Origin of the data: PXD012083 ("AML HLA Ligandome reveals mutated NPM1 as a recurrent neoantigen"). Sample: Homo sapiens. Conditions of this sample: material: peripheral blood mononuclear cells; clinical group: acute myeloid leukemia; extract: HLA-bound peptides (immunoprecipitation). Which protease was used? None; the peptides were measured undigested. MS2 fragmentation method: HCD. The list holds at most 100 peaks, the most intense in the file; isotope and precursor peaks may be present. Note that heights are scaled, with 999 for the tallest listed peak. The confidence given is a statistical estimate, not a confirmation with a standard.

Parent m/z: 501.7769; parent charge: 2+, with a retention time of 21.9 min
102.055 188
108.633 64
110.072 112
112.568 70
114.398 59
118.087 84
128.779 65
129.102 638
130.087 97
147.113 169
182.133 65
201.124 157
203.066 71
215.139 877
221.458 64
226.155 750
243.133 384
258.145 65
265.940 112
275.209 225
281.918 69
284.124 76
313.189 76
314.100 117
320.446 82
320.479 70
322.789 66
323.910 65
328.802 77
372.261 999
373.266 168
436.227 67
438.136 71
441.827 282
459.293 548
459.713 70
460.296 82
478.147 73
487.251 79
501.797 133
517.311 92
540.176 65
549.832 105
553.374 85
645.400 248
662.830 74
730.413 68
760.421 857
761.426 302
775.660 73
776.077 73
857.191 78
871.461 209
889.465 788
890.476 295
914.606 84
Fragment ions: imm(E) at 102.06, y1-H2O+ at 129.10, y1-NH3+ at 130.09, y1+ at 147.11, int DS at 203.07, a2+ at 215.14, int PK at 226.16, b2+ at 243.13, y2+ at 275.21, int SPK at 313.19, y3+ at 372.26, y3+ 13C at 373.27, y8-H2O++ at 436.23, y4+ at 459.29, y4+ 13C at 460.30, y6+ at 645.40, y7+ at 760.42, y7+ 13C at 761.43, y8-H2O+ at 871.46, y8+ at 889.47, y8+ 13C at 890.48
Suggested sequence: LEDSVSPKK
Confidence: almost certain
Lower-ranked matches: none close
PTMs: none | Elemental formula: C43H75N11O16 | Monoisotopic mass: 1001.5393 Da | Error: -0.1 ppm | Intensity explained: 73% | Bonds covered: 7 of 8 | Protein: Talin-1 (TLN1, Q9Y490) | Location: 420-428 | Organism: Homo sapiens | Order not fixed by the main ion series: S4-V5